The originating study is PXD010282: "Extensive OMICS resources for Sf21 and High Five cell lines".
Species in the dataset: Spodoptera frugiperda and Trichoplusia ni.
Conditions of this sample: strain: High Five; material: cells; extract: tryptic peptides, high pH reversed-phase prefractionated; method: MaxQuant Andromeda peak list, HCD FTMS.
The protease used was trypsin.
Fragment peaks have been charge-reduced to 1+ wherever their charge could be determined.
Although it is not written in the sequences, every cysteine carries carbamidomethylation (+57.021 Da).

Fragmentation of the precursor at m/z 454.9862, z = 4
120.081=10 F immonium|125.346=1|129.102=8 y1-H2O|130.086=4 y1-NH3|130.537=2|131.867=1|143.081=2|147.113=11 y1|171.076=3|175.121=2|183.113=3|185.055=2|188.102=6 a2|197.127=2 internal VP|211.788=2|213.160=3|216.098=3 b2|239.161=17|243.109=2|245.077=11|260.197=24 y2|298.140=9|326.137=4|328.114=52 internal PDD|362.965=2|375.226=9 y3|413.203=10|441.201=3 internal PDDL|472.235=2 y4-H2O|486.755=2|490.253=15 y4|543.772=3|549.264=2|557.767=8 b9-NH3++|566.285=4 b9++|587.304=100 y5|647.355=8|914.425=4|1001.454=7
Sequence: NTFHKFEINVPDDLK
Reliability: near certain, 99%
Mods: none
Chemical formula: C83H125N21O25
Precursor mass error: +0.1 ppm
Intensity explained: 72%
Backbone bonds with an ion: 7 of 14
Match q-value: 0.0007
Protein match: Fragile X mental retardation syndrome-related protein 1 (LOC113496729, A0A7E5VU29)
Position in protein: 125-139
Protein's organism: Trichoplusia ni